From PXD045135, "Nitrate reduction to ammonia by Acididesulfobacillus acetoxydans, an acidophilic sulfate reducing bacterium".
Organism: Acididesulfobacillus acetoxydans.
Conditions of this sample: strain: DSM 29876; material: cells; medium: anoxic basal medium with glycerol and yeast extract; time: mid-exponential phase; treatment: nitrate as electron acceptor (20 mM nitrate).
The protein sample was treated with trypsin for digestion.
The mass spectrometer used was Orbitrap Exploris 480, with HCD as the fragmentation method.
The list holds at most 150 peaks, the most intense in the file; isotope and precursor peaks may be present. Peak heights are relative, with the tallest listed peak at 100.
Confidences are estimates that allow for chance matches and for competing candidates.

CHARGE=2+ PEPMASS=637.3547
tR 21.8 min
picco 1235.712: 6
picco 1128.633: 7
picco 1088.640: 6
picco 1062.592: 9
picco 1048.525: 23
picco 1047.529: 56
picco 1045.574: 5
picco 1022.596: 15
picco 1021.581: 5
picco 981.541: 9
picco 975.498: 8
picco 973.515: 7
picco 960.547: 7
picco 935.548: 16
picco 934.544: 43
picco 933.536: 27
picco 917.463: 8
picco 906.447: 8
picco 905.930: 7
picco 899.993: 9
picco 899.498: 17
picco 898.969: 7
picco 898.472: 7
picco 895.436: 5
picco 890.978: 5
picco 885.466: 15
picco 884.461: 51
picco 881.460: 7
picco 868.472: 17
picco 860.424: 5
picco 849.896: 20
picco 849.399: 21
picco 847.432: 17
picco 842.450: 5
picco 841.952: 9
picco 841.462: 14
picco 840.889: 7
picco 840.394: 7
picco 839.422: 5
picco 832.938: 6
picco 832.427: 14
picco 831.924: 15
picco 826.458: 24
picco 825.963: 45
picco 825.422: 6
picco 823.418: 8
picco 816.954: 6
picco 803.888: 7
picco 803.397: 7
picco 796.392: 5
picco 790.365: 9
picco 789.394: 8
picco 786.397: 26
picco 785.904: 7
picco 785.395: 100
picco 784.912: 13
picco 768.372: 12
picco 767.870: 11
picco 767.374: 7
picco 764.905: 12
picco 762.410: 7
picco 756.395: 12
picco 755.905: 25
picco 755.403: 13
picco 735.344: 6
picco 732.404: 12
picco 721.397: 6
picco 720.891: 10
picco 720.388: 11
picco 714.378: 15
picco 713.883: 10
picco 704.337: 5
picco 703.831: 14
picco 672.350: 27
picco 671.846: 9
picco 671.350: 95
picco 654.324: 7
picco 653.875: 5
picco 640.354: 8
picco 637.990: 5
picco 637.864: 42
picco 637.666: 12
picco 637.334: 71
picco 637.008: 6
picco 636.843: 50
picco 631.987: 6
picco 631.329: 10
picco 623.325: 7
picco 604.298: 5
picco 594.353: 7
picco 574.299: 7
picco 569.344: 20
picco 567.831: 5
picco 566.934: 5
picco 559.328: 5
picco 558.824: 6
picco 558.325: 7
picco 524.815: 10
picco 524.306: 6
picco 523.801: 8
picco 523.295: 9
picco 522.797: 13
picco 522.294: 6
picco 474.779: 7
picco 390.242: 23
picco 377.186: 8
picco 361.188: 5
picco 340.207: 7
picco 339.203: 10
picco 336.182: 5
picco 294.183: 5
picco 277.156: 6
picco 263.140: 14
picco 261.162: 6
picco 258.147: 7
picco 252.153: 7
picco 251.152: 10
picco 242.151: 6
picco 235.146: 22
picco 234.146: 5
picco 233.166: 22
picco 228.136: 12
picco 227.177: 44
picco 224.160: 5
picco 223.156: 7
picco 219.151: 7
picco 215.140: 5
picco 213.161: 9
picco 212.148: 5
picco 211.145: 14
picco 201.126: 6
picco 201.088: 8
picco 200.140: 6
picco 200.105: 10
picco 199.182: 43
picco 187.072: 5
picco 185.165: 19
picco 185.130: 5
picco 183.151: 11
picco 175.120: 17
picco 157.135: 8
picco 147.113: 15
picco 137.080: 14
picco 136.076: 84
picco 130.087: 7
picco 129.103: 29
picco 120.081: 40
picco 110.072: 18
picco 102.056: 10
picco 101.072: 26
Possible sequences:
1. LLYVNPVNGER, 99%
Theoretical neutral mass: 1272.6826 Da | Share of listed intensity explained: 31% | Bond coverage: 7 of 10 | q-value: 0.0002 | Protein match: NADP-reducing hydrogenase subunit HndC (DEACI_0389, A0A8S0WQB3) | Protein positions: 206-216 | Organism: Acididesulfobacillus acetoxydans | Order taken from the database: V7-N8, G9-E10
Annotated peaks:
785.395 y7
671.350 y6
136.076 Imm-Y
1047.529 y9
884.461 y8
227.177 b2
199.182 a2
672.350 y6 13C
786.397 y7 13C
1048.525 y9 13C
390.242 b3
175.120 y1
885.466 y8 13C
137.080 Imm-Y 13C
768.372 y7-NH3
102.056 Imm-E
377.186 YVN internal
654.324 y6-NH3
574.299 y5
767.374 y7-H2O
336.182 y6(2+)
361.188 y3